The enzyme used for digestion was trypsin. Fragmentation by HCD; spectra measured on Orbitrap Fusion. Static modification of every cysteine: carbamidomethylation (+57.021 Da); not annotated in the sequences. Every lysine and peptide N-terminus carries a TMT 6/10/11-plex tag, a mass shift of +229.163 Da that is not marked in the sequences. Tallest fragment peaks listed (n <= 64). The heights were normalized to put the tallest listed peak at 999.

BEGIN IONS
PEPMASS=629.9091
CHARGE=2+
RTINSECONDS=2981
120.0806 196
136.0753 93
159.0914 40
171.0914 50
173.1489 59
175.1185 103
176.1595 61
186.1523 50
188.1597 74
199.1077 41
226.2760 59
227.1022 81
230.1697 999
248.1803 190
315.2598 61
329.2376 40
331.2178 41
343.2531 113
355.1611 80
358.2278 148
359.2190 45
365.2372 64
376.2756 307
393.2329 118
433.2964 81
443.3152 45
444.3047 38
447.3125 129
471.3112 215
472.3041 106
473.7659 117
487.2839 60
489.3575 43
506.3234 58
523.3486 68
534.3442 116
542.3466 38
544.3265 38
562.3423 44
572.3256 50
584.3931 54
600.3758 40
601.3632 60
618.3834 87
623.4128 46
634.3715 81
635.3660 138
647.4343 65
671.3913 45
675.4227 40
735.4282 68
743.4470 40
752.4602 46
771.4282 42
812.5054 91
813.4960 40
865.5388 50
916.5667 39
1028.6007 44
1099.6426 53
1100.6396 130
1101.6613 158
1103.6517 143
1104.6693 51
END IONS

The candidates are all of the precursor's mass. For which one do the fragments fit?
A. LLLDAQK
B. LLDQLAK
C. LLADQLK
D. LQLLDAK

D = LQLLDAK. A count of matched b and y ions gives 3 for A, 5 for B, 4 for C and 9 for D.

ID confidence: 95%
Fragment ions: y(1) (376.2756), y(2) (447.3125), y(3) (562.3423), y(4) (675.4227), y(6) (916.5667), b(1) (343.2531), b(2) (471.3112), b(3) (584.3931), b(5) (812.5054), y(3)-H2O (544.3265), b(6)-H2O (865.5388), a(1) (315.2598), a(2) (443.3152), tag ion (230.1697)